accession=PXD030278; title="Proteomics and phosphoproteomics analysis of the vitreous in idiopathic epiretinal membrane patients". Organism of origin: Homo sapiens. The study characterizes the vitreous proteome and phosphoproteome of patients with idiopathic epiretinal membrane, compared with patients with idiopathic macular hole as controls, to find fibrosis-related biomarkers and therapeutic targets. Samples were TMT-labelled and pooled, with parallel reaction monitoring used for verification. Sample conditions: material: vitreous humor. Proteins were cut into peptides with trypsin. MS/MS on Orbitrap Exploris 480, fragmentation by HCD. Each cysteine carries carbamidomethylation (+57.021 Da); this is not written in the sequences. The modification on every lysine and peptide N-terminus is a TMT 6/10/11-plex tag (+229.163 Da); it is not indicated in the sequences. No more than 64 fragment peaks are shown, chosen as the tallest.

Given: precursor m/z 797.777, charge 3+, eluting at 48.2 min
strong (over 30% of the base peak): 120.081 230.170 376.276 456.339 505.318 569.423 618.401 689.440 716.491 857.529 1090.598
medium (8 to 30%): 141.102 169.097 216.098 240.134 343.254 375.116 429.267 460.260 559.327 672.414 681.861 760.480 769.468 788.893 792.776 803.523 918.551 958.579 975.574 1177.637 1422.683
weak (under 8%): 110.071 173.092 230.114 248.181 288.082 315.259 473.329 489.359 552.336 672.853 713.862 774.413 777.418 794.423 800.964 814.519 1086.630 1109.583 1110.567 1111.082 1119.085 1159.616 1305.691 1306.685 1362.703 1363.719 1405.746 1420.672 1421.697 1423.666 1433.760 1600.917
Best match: LLLFSDGN[+0.9840]SQGATPAAIEK - secure
Modified residues: deamidation on N8 | Calculated mass: 2390.3099 Da | Matched intensity: 81% | Protein match: Collagen alpha-1(VI) chain (COL6A1, P12109) | Protein positions: 939-957 | Precursor neutral mass: 2390.309 Da | Residues the ladder does not order: none
Peak identities: F immonium at 120.081, internal PA-CO at 141.102, internal PA at 169.097, internal AT at 173.092, internal SQ at 216.098, internal GAT at 230.114, cleaved tag at 230.170, internal PAA at 240.134, internal DGN[+0.9840] at 288.082, a1 at 315.259, b1 at 343.254, internal SDGN[+0.9840] at 375.116, y1 at 376.276, y6++ at 429.267, b2 at 456.339, y2 at 505.318, b3 at 569.423, y3 at 618.401, y4-NH3 at 672.414, y4 at 689.440, b4 at 716.491, y5 at 760.480, b5 at 803.523, y6 at 857.529, b6 at 918.551, y7 at 958.579, b7 at 975.574, y9 at 1086.630, b8 at 1090.598, b9-H2O at 1159.616, b9 at 1177.637, b10 at 1305.691, b10 13C at 1306.685, b11 at 1362.703, a12 at 1405.746, b12 at 1433.760